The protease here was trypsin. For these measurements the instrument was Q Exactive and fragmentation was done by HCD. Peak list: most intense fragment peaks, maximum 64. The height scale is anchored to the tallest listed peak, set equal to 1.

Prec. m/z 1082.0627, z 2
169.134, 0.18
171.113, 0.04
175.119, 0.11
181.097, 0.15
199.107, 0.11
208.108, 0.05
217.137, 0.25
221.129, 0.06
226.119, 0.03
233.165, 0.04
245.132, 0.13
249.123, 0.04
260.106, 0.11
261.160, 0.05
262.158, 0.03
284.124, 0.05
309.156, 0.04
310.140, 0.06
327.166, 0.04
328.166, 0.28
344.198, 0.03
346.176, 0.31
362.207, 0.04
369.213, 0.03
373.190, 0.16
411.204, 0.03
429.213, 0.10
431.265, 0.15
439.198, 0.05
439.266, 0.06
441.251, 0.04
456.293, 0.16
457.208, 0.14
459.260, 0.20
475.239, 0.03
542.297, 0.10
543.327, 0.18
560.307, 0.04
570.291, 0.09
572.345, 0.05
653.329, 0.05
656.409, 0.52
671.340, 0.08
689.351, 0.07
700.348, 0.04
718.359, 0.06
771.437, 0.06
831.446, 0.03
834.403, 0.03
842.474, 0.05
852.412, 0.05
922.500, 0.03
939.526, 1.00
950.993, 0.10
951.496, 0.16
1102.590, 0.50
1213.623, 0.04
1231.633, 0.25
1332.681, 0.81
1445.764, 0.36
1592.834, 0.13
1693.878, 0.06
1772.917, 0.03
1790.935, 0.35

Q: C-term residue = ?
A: Arginine, symbol R.

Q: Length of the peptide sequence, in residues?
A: A total of 19 residues.

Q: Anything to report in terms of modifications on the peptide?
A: No modifications to list.

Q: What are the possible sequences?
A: LMQPTFITEYPADISPLAR
P(correct): 0.99

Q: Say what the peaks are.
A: y(1) +R (175.119) | y(4) +PLA (456.293) | y(5) +S (543.327) | y(6) +I (656.409) | y(7) +D (771.437) | y(8) +A (842.474) | y(9) +P (939.526) | y(10) +Y (1102.590) | y(11) +E (1231.633) | y(12) +T (1332.681) | y(13) +I (1445.764) | y(14) +F (1592.834) | y(15) +T (1693.878) | y(16) +P (1790.935) | b(2) +LM (245.132) | b(3) +Q (373.190) | b(6) +PTF (718.359) | b(7) +I (831.446) | y(4)-NH3 (439.266) | y(9)-NH3 (922.500) | y(11)-H2O (1213.623) | y(16)-H2O (1772.917) | y(17)-H2O++ (950.993) | b(6)-H2O (700.348) | a(2) (217.137) | internal PT-CO (171.113) | internal PT-H2O (181.097) | internal PT (199.107) | internal TF-CO (221.129) | internal QP (226.119) | internal FI-CO (233.165) | internal TF (249.123) | internal MQ (260.106) | internal FI (261.160) | internal PAD (284.124) | internal QPT-H2O (309.156) | internal QPT (327.166) | internal PTF-H2O (328.166) | internal TFI-H2O (344.198) | internal PTF (346.176) | internal TFI (362.207) | internal SPLA (369.213) | internal PTFI (459.260) | internal PTFIT (560.307) | internal PTFITE (689.351) | y(17)-H2O++ 13C (951.496)

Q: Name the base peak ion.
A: mz=939.526; ion=y(9); description=the last 9 residues (PADISPLAR), charge 1+

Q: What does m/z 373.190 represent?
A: The ion b(3) gives the peak at m/z 373.190; it corresponds to the first 3 residues (LMQ), charge 1+.